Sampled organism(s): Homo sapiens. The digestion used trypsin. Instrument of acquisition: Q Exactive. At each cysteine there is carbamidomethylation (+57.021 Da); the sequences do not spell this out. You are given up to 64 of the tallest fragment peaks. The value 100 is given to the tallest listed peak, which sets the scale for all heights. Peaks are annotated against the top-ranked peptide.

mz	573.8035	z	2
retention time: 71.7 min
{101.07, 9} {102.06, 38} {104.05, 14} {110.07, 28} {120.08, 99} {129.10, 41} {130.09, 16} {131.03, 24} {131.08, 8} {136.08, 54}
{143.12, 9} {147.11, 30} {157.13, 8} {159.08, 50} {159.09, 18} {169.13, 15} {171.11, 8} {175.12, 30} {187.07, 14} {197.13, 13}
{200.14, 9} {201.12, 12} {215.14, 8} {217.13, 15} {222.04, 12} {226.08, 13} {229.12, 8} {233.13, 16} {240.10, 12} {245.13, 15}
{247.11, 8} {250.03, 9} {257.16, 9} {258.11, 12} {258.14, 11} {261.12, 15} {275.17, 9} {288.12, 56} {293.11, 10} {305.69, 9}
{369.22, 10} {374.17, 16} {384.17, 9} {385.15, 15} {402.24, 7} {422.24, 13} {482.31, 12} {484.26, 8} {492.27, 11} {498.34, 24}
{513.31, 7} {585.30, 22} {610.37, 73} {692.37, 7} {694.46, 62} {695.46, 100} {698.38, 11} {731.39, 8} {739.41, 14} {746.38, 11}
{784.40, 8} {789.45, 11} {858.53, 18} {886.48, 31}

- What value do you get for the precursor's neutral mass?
  It comes to 1145.592 Da, via (m/z − 1.00728) × 2.

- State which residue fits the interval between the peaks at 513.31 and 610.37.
  Spacing 97.06 -> proline (P), residue mass 97.05.

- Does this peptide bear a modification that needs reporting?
  No, there is none to report.

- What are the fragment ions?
  - Q immonium, 101.07
- E immonium, 102.06
- F immonium, 120.08
- Y immonium, 136.08
- y1, 175.12
- a2, 233.13
- y4(2+), 257.16
- b2, 261.12
- y5(2+), 305.69
- internal PFE, 374.17
- y8(2+), 492.27
- y4, 513.31
- y5, 610.37
- y6, 739.41
- y7, 886.48

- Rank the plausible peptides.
  YPFEPPQIR
Certainty: near certain, 99%
Not ruled out: none found